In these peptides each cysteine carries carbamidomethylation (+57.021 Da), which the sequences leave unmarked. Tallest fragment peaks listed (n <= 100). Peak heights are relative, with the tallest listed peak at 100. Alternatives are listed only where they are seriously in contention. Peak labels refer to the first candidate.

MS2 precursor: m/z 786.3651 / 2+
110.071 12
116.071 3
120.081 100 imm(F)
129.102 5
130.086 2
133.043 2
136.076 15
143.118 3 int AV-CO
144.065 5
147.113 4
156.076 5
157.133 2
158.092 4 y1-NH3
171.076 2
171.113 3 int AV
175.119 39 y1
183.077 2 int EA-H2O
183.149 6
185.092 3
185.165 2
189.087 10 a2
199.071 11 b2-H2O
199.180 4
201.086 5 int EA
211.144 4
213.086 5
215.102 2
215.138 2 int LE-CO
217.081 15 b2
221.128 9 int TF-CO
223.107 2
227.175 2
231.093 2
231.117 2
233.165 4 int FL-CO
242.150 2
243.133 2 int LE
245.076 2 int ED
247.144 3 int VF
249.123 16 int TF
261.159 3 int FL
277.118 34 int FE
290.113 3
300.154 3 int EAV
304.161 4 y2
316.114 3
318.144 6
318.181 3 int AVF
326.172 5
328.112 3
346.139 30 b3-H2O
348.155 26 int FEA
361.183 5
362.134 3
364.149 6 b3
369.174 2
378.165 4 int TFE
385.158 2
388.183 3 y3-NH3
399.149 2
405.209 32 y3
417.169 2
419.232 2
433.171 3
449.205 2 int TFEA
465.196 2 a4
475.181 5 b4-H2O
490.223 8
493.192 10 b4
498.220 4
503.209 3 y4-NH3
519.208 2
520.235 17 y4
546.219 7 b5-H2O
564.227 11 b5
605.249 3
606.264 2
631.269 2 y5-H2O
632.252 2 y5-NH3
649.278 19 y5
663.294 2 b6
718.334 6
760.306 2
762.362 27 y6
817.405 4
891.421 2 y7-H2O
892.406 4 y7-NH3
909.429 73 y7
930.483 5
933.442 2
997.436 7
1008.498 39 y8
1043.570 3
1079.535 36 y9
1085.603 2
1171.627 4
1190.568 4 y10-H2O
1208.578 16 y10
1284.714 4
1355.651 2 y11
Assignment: DTFEAVFLEDTER (high, 99%)
Modifications: none
Calculated mass: 1570.7151 Da
Mass error: +0.3 ppm
Share of listed intensity explained: 78%
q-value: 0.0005
Precursor neutral mass: 1570.716 Da

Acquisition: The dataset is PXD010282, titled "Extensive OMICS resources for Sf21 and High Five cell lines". Species in the dataset: Spodoptera frugiperda and Trichoplusia ni. Recorded for this sample: strain: Sf21; material: cells; extract: tryptic peptides, high pH reversed-phase prefractionated; method: MaxQuant Andromeda peak list, HCD FTMS. The digest was prepared with trypsin. Charge deconvolution was applied to those fragments whose charge was readable.